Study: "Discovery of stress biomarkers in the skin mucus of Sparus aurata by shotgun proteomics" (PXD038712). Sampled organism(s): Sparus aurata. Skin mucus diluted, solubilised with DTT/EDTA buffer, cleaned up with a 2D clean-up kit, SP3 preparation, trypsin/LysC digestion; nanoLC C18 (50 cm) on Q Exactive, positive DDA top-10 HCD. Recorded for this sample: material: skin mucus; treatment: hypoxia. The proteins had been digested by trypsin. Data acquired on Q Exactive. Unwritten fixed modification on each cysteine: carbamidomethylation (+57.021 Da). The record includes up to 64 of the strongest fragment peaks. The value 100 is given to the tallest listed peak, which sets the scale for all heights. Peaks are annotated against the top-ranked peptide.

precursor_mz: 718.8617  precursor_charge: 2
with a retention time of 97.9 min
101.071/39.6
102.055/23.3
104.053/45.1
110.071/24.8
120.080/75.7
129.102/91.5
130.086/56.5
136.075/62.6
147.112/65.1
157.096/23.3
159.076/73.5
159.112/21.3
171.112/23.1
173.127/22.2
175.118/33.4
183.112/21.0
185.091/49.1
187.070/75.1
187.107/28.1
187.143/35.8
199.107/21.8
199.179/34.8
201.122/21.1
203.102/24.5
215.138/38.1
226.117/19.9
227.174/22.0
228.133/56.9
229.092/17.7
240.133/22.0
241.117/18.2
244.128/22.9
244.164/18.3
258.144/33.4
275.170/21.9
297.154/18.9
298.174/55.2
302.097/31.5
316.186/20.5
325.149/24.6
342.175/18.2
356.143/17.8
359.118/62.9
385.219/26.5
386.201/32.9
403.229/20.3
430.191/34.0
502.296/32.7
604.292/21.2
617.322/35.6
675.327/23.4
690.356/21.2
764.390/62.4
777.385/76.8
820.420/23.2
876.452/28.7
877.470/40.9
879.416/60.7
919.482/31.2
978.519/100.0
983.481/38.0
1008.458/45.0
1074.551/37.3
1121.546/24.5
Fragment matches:
| m/z | ion |
|---|---|
| 102.055 | immonium E |
| 120.080 | immonium F |
| 129.102 | y1-H2O |
| 130.086 | y1-NH3 |
| 147.112 | y1 |
| 185.091 | b2-H2O |
| 201.122 | y2-NH3 |
| 203.102 | b2 |
| 298.174 | b3-H2O |
| 316.186 | b3 |
| 604.292 | y6 |
| 675.327 | y7 |
| 879.416 | y9 |
| 1008.458 | y10 |
| 1121.546 | y11 |
Peptide: TTLLEGFAGAEEAK
Reliability: high, 90%
PTMs: none; Chemical formula: C63H101N15O23; Calculated monoisotopic mass: 1435.7195 Da; Precursor mass error: -7.4 ppm; Bonds covered: 7 of 13; Taxon: Sparus aurata; Precursor neutral mass: 1435.709 Da; Order taken from the database: G6-F7, G9-A13
Likely interfering peptide: DADGVTLFDVQQK, 2+, precursor 718.36. Ions: b2 187.070, y2 275.170, b3 302.097, b4 359.118, y3 403.229, y4 502.296, y5 617.322, y6 764.390, y7 877.470, y8 978.519